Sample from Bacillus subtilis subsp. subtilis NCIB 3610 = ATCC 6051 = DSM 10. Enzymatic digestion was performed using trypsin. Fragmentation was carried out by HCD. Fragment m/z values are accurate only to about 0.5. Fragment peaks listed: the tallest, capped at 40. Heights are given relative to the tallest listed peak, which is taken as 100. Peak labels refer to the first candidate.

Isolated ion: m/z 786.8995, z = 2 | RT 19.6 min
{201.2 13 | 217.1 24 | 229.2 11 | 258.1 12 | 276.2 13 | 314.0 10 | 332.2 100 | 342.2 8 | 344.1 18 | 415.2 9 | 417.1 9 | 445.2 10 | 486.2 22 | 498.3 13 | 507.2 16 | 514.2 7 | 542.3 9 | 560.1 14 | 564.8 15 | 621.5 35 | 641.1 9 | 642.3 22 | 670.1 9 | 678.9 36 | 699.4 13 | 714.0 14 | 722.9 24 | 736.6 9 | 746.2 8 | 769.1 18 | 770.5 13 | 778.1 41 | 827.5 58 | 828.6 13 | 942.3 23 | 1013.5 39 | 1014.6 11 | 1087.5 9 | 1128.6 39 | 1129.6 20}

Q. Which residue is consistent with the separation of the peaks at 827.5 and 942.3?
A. Taking the difference yields 114.8, in agreement with aspartate (D), residue mass 115.0.

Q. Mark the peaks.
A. b2 217.1, y2-H2O 258.1, y2 276.2, b3-H2O 314.0, b3 332.2, a4 417.1, b4 445.2, y4 486.2, y9^2 507.2, b5-H2O 542.3, b5 560.1, y10^2 564.8, y11^2 621.5, y5 642.3, y12^2 678.9, b13^2 714.0, y13^2 736.6, b7 746.2, y6 770.5, parent-H2O^2 778.1, y7 827.5, y7 isotope 828.6, y8 942.3, y9 1013.5, y9 isotope 1014.6, b10 1087.5, y10 1128.6, y10 isotope 1129.6

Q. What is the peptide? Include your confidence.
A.
1) TDDLDADGKRPIEK [99%]

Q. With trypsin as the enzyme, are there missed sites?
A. Missed cleavages: 1; C-terminal to K9.

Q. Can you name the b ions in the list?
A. b2, b3, b4, b5, b7, b10 and b13.